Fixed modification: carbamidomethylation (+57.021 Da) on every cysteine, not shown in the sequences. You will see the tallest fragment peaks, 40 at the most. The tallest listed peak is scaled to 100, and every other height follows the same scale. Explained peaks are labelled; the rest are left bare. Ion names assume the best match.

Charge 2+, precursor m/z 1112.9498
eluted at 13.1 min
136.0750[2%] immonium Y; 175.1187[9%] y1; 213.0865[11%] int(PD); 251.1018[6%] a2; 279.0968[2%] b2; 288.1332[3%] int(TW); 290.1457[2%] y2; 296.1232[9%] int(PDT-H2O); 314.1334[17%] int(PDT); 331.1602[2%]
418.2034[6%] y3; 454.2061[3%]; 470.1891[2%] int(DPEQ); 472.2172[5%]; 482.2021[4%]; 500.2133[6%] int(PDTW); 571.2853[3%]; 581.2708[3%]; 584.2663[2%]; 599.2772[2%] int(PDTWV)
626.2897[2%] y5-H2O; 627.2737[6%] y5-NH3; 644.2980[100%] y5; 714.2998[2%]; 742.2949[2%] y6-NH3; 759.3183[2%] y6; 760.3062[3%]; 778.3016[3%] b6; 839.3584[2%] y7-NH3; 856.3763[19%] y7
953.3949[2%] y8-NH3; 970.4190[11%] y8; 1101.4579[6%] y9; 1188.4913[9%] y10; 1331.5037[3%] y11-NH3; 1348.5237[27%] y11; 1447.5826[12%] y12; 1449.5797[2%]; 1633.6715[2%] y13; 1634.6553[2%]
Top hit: DYPDTWVCSMNPDPEQDR
Certainty: 0.99
Molecular formula: C93H133N25O35S2
Theoretical neutral mass: 2223.8837 Da
Precursor error: +0.6 ppm
Matched intensity: 90%
Backbone bonds with an ion: 13 of 17
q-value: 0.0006
Measured neutral mass: 2223.885 Da

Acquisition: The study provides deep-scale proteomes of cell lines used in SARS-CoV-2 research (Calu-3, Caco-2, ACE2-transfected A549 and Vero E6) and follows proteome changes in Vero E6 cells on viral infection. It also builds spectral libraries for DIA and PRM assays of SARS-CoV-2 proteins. Enzyme used for proteolysis: trypsin. Acquisition was done on Orbitrap Fusion Lumos.